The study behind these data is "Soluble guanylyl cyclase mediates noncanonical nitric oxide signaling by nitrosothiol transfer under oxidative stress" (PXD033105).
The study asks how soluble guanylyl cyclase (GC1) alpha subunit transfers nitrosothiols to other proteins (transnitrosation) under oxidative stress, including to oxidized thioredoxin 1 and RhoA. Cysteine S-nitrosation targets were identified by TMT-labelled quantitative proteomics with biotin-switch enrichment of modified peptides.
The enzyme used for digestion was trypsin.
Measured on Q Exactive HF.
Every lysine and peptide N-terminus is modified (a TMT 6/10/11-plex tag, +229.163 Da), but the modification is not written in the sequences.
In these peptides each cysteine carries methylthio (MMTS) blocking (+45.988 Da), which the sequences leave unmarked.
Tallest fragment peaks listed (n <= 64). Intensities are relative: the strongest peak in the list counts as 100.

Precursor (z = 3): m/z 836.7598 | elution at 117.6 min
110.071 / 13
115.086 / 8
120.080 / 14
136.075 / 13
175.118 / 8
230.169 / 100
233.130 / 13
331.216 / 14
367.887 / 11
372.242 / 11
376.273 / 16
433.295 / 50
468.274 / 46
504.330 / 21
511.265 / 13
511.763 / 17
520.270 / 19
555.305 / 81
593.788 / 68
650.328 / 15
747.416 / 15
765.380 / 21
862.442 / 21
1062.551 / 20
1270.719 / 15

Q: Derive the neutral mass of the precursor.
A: The neutral mass is 2507.258 Da, from (m/z − 1.00728) × 3.

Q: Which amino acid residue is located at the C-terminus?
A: The residue is lysine (K).

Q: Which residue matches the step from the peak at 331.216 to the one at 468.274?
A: Gap: 137.058 | Match: histidine (H) | Residue mass: 137.059

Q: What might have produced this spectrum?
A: THSPQTSAM(ox)LFTVDNEAGK
Probability: 99%

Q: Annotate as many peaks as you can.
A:
  376.273 y1
  433.295 y2
  504.330 y3
  747.416 y5
  862.442 y6
  1062.551 y8
  331.216 b1
  468.274 b2
  555.305 b3
  520.270 b8^2+
  593.788 b9^2+
  650.328 b10^2+
  511.265 b8-H2O^2+
  765.380 b12-H2O^2+
  110.071 immonium H
  120.080 immonium F
  230.169 intact tag
  511.763 b8-H2O^2+ isotope

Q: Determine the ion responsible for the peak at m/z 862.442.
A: The ion at m/z 862.442 is y6, corresponding to the last 6 residues (DNEAGK), charge 1+.